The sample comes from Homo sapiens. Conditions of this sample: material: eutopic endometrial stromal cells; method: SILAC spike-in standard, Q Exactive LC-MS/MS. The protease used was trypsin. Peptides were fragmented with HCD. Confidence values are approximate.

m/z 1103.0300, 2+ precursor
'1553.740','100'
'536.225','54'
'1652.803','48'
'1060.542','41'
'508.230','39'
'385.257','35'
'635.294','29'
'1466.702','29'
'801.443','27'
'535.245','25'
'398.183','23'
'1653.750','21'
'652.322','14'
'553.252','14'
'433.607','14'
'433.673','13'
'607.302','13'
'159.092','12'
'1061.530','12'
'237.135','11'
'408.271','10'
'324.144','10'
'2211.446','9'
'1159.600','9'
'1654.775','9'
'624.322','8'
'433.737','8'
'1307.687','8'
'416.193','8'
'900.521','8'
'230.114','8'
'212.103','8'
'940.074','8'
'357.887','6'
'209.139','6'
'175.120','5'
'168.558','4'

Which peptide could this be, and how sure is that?
1) QTWHVSC(+57.02)FVC(+57.02)VAC(+57.02)GKPIR (confidence 99%)

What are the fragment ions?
{"y1": 175.120, "y3": 385.257, "y7": 801.443, "y8": 900.521, "y9": 1060.542, "y10": 1159.600, "y12": 1466.702, "y13": 1553.740, "y14": 1652.803, "b2": 230.114, "b3": 416.193, "b4": 553.252, "b5": 652.322, "b2-H2O": 212.103, "b3-H2O": 398.183, "b4-H2O": 535.245, "b4-NH3": 536.225, "b5-NH3": 635.294, "HV-CO internal": 209.139, "HV internal": 237.135, "WH internal": 324.144, "imm W": 159.092}

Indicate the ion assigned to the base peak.
You are looking at y13 at m/z 1553.740, which corresponds to the last 13 residues (SCFVCVACGKPIR), charge 1+.

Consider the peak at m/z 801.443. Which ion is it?
The peak at m/z 801.443 is assigned to y7, which represents the last 7 residues (ACGKPIR), charge 1+.

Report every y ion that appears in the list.
y1, y3, y7, y8, y9, y10, y12, y13 and y14.